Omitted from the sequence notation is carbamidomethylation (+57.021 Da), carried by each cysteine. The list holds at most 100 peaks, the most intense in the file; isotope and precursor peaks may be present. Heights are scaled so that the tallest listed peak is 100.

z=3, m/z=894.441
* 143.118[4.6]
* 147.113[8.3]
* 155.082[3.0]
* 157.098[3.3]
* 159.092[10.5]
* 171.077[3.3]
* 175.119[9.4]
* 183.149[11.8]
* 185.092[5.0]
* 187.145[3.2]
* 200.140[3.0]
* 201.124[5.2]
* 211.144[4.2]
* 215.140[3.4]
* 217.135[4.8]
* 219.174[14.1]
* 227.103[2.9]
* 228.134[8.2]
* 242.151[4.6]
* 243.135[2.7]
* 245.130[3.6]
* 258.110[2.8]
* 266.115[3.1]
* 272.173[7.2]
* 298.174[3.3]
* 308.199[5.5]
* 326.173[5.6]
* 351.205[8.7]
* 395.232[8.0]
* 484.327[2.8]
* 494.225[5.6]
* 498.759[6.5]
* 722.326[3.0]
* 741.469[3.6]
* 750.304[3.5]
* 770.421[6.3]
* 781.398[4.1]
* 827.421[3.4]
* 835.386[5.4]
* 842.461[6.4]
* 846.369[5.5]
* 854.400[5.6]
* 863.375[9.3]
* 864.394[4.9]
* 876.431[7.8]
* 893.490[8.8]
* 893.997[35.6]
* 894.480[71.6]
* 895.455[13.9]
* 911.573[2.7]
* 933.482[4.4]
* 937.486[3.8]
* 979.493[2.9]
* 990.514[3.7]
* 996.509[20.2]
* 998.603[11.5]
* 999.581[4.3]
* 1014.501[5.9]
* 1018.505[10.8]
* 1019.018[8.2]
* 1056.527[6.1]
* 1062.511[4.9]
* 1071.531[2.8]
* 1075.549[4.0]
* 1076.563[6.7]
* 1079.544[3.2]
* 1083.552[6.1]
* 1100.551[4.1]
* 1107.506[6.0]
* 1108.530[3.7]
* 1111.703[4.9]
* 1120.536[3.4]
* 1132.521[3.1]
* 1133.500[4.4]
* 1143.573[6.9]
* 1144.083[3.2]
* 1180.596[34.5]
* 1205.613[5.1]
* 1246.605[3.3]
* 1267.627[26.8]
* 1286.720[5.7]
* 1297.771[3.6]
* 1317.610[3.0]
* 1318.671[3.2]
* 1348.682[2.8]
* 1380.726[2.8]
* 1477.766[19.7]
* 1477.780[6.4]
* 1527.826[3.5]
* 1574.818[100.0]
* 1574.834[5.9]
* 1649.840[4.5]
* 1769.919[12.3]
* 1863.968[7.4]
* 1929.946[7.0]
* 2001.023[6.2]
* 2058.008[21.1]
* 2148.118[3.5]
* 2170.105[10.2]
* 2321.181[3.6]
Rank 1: FCQEQGIPFPPISPSPEEQLQPR (secure)
PTMs: only the fixed ones
Elemental formula: C120H181N31O37S
Matched intensity: 33%
Backbone bonds with an ion: 11 of 22
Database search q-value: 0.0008
From protein: Cytosolic phospholipase A2 beta (PLA2G4B, P0C869)
Location: 657-679
Organism: Homo sapiens
Observed mass: 2680.301 Da
Order taken from the database: F1-I7, P8-F9, P16-E17, E18-Q21
Labelled peaks: 1574.818 = y14 | 1180.596 = y10 | 1267.627 = y11 | 996.509 = y8 | 1477.766 = y13 | 175.119 = y1 | 863.375 = b7 | 395.232 = int PPIS | 272.173 = y2 | 498.759 = y8++ | 770.421 = y6 | 1083.552 = y9 | 1107.506 = b9 | 308.199 = int PPI | 298.174 = int PIS | 979.493 = y8-NH3 | 1380.726 = y12

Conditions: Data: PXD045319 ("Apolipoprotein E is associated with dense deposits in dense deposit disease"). The sample was obtained from Homo sapiens. The sample: material: laser-microdissected glomeruli (FFPE kidney biopsy); clinical group: dense deposit disease. The protease here was trypsin.